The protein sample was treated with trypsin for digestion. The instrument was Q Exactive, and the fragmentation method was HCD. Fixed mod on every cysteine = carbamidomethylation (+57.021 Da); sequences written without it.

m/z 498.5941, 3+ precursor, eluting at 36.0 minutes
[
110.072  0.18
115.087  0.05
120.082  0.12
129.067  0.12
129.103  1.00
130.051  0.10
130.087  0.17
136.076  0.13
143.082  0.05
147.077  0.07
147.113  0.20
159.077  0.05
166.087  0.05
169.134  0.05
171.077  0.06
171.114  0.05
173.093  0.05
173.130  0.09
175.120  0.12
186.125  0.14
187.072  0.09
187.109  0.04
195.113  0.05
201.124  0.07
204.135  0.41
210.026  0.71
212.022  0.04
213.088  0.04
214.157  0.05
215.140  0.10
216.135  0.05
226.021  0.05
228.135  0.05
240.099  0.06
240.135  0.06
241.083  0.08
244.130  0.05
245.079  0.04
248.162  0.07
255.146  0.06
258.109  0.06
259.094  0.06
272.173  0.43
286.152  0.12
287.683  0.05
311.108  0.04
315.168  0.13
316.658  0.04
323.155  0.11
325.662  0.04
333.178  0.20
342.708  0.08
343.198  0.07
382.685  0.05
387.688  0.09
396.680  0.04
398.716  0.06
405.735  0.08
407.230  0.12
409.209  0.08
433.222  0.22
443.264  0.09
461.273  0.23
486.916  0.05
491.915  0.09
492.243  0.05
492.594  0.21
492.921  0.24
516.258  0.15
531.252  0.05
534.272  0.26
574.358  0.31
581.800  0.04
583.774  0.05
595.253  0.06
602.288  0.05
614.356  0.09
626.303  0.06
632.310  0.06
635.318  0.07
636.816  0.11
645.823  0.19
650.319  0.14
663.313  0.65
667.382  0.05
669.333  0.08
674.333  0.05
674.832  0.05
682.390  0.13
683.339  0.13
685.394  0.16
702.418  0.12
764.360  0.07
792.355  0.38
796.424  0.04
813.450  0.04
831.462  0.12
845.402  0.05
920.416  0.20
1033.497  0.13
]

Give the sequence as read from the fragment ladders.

Precursor m/z 498.5941 at 3+ works out to 1492.760 Da neutral mass.

y ions read from the C-terminal end; the starting point is water plus a proton (19.018):
y1 147.113: +128.095 = K
y2 204.135: +57.022 = G
y3 333.178: +129.043 = E
y4 461.273: +128.095 = K
y5 574.358: +113.085 = L/I
y6 702.418: +128.060 = Q
y7 831.462: +129.044 = E
Step from the final y ion to the whole peptide (MH+): 662.31 = an open gap

b ladder, starting at 1.007 for a proton, read from the N-terminus:
b2 286.152: +285.145 = tentatively E + R, or V + W, order unknown
b3 433.222: +147.070 = F
b4 534.272: +101.050 = T
b5 663.313: +129.041 = E
b6 792.355: +129.042 = E
b7 920.416: +128.061 = Q
b8 1033.497: +113.081 = L/I

From these steps alone: [285.145 Da]FTEEQLKEGK. L is written for L/I.

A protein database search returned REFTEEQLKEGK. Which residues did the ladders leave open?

285.145: RE, 285.144 by calculation
Whole peptide: calculated 1492.752 Da, measured 1492.760.

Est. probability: 99%
Explained peaks: 120.08 F immonium, 129.10 y1-H2O, 130.09 y1-NH3, 147.11 y1, 159.08 internal-EG-CO, 186.13 y2-H2O, 187.07 internal-EG, 187.11 y2-NH3, 204.14 y2, 240.10 internal-EQ-H2O, 241.08 internal-EE-H2O, 258.11 internal-EQ, 259.09 internal-EE, 286.15 b2, 287.68 y5++, 315.17 y3-H2O, 323.16 b5-H2O++, 333.18 y3, 342.71 y6-H2O++, 343.20 y6-NH3++, 396.68 b6++, 407.23 y7-H2O++, 433.22 b3, 443.26 y4-H2O, 461.27 y4, 492.59 parent-H2O+++, 492.92 parent-NH3+++, 516.26 b4-H2O, 534.27 b4, 574.36 y5, 635.32 a5, 636.82 b10-H2O++, 645.82 b10++, 663.31 b5, 669.33 y11++, 674.33 b11++, 674.83 b11++ M+1, 685.39 y6-NH3, 702.42 y6, 764.36 a6, 792.36 b6, 813.45 y7-H2O, 831.46 y7, 920.42 b7, 1033.50 b8